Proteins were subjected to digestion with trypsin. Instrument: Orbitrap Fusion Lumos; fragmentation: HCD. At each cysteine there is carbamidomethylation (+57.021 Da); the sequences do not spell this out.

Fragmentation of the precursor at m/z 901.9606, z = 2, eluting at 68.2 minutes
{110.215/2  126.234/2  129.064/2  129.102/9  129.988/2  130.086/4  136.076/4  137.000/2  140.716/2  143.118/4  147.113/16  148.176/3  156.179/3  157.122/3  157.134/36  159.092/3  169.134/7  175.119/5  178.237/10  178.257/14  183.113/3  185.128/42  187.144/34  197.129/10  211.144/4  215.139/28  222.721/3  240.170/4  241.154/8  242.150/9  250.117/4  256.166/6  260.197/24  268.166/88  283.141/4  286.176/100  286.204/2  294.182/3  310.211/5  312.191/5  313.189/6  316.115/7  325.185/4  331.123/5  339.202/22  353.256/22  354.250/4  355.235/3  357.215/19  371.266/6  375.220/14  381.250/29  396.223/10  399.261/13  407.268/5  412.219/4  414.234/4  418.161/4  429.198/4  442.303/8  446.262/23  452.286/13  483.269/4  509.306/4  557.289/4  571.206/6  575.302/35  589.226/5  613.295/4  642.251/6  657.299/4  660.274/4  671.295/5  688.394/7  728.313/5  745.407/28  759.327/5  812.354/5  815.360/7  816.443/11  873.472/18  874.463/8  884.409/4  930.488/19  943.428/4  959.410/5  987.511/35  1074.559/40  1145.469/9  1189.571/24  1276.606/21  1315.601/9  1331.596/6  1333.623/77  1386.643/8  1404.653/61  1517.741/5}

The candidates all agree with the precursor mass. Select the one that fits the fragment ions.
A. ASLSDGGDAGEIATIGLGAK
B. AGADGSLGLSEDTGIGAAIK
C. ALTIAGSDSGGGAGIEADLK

Option C.

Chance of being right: 0.99
Peak assignments: 129.064 int(AG); 129.102 y(1)-H2O; 130.086 y(1)-NH3; 147.113 y(1); 157.134 a(2); 185.128 b(2); 187.144 int(LT-CO); 197.129 int(LT-H2O); 215.139 int(LT); 242.150 int(IAG); 260.197 y(2); 268.166 b(3)-H2O; 286.176 b(3); 316.115 int(EAD); 331.123 int(AGSD); 357.215 y(3)-H2O; 371.266 a(4); 375.220 y(3); 381.250 b(4)-H2O; 399.261 b(4); 429.198 int(IEAD); 446.262 y(4); 452.286 b(5)-H2O; 509.306 b(6)-H2O; 557.289 y(5)-H2O; 575.302 y(5); 688.394 y(6); 745.407 y(7); 816.443 y(8); 873.472 y(9); 930.488 y(10); 987.511 y(11); 1189.571 y(13); 1276.606 y(14); 1315.601 y(15)-H2O; 1333.623 y(15); 1386.643 y(16)-H2O; 1404.653 y(16); 1517.741 y(17)